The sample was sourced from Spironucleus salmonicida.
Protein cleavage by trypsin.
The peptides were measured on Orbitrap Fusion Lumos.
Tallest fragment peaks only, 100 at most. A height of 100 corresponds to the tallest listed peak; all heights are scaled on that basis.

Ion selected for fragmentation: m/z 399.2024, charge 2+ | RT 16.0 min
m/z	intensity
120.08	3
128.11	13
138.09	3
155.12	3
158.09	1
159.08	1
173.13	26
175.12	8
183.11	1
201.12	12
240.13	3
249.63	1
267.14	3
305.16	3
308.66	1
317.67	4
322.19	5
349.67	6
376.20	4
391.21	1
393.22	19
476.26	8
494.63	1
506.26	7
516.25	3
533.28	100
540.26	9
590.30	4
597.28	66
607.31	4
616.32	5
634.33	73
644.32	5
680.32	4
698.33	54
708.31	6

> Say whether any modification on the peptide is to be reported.
Yes, it is modified: oxidation on M4.

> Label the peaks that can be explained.
175.12	y1
322.19	y2
393.22	y3
540.26	y4
597.28	y5
698.33	y6
349.67	y6^2
201.12	b2
158.09	y1-17
305.16	y2-17
376.20	y3-17
476.26	y4-64
533.28	y5-64
634.33	y6-64
680.32	y6-18
317.67	y6-64^2
183.11	b2-18
240.13	b3-18
173.13	a2
159.08	TG internal
120.08	immonium F

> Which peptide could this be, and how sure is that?
* VTGM(ox)AFR | 0.99

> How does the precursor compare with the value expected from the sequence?
Error in ppm: +0.1 (calculated m/z 399.2024).